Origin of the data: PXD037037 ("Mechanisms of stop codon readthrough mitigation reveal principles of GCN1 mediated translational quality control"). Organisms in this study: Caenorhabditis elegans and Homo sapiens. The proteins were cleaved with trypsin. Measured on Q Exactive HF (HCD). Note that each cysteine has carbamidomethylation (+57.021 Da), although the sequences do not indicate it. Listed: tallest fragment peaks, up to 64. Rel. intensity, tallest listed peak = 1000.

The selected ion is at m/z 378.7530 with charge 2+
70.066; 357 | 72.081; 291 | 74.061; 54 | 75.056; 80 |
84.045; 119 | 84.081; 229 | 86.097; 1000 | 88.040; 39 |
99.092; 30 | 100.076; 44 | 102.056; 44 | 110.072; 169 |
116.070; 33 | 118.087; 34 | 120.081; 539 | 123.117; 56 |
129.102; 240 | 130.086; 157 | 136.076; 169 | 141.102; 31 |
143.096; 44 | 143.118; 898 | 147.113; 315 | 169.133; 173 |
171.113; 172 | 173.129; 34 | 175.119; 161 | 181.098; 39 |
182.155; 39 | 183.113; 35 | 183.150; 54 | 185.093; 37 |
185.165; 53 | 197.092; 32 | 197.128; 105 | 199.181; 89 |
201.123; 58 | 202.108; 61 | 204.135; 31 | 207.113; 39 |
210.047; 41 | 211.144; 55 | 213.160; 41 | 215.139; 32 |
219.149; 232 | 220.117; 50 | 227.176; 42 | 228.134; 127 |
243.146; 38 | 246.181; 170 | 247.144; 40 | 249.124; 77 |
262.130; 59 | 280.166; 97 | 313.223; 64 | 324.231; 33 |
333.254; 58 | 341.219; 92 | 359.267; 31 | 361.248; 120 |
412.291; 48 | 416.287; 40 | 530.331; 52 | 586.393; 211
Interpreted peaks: 147.11 y1 +K; 246.18 y2 +V; 359.27 y3 +L; 416.29 y4 +G; 586.39 y6 +GL; 171.11 b2 +GI; 228.13 b3 +G; 341.22 b4 +L; 129.10 y1-H2O; 130.09 y1-NH3; 143.12 a2; 313.22 a4; 185.17 int LV-CO; 213.16 int LV; 72.08 imm. V; 84.08 imm. K-NH3; 86.10 imm. L/I
Best match: GIGLGLVK
Match confidence: confident, 99%
Mods: none
Chemical formula: C35H65N9O9
Calculated monoisotopic mass: 755.4905 Da
Precursor mass error: +1.2 ppm
Bonds covered: 6 of 7